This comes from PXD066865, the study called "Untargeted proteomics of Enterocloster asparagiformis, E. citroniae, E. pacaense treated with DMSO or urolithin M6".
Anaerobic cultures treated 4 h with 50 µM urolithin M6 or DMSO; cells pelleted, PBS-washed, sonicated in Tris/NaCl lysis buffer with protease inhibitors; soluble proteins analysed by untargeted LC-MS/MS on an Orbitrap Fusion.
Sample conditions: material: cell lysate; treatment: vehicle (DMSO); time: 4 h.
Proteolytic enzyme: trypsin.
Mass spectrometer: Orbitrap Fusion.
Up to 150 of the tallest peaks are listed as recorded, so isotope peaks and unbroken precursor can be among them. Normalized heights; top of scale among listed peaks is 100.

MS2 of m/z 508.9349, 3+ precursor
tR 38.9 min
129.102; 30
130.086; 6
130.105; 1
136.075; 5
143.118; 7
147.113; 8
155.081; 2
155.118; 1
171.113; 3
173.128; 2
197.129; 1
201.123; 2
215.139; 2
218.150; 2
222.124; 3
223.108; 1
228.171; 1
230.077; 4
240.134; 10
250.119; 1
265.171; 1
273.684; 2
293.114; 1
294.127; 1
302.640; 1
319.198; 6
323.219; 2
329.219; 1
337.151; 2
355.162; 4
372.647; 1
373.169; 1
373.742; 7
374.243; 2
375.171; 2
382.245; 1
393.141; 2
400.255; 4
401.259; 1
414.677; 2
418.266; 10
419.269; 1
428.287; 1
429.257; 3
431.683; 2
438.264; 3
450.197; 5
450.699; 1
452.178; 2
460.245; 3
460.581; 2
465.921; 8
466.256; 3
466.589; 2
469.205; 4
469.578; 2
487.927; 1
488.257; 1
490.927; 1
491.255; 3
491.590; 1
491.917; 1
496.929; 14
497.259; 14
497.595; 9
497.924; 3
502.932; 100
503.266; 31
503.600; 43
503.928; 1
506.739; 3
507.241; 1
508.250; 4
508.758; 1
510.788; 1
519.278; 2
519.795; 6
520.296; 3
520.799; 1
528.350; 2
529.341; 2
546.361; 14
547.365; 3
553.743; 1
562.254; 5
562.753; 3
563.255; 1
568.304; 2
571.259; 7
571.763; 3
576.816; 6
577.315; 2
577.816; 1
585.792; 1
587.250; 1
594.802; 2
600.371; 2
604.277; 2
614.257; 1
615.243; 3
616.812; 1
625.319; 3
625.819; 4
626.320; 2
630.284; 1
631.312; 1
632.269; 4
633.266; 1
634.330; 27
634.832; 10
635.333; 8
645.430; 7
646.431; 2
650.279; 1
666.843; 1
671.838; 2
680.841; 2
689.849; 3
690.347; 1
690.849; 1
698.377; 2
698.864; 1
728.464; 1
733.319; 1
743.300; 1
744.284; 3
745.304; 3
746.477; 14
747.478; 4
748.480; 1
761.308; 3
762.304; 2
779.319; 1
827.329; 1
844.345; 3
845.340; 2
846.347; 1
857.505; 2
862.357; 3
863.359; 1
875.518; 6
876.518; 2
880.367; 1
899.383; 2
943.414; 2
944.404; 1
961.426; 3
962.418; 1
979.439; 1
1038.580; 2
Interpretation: EKDNYETVKVTAK (0.99)
Precursor mass error: -0.2 ppm | Backbone bonds with an ion: 12 of 12 | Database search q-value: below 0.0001 | Residues whose order the peaks leave open: none
Fragment annotation: y1 147.11, y2 218.15, y3 319.20, y4 418.27, y5 546.36, y5++ 273.68, y6 645.43, y6++ 323.22, y7 746.48, y7++ 373.74, y8 875.52, y8++ 438.26, y9 1038.58, y9++ 519.80, y10++ 576.82, y11++ 634.33, y12++ 698.38, y12+++ 465.92, b3 373.17, b5 650.28, b6 779.32, b7 880.37, b8 979.44, b12++ 689.85, y1-H2O 129.10, y1-NH3 130.09, y2-NH3 201.12, y4-H2O 400.26, y5-H2O 528.35, y5-NH3++ 265.17, y7-H2O 728.46, y8-H2O 857.51, y8-H2O++ 429.26, y9-H2O++ 510.79, y10-NH3++ 568.30, y11-H2O++ 625.32, y11-NH3++ 625.82, b2-H2O 240.13, b3-H2O 355.16, b4-H2O 469.21, b5-H2O 632.27, b6-H2O 761.31, b7-H2O 862.36, b7-H2O++ 431.68, b8-H2O 961.43, b8-NH3 962.42, b10-H2O++ 594.80, b12-H2O++ 680.84, p-H2O+++ 502.93, VK internal 228.17, DN internal 230.08, YE internal 293.11, TVK internal 329.22, DNY internal 393.14, TVKV internal 428.29, imm(Y) 136.08, y1-H2O M+1 130.11, y7++ M+1 374.24, y4-H2O M+1 401.26, y4 M+1 419.27, y12+++ M+1 466.26, y12+++ M+2 466.59, p-H2O+++ M+1 503.27, p-H2O+++ M+2 503.60, y9++ M+1 520.30, y9++ M+2 520.80, y5 M+1 547.37, y10++ M+1 577.32, y10++ M+2 577.82, y11-NH3++ M+1 626.32, y11++ M+1 634.83, y11++ M+2 635.33, y6 M+1 646.43, b12++ M+1 690.35, b12++ M+2 690.85, y7 M+1 747.48, y7 M+2 748.48, b7-H2O M+1 863.36, y8 M+1 876.52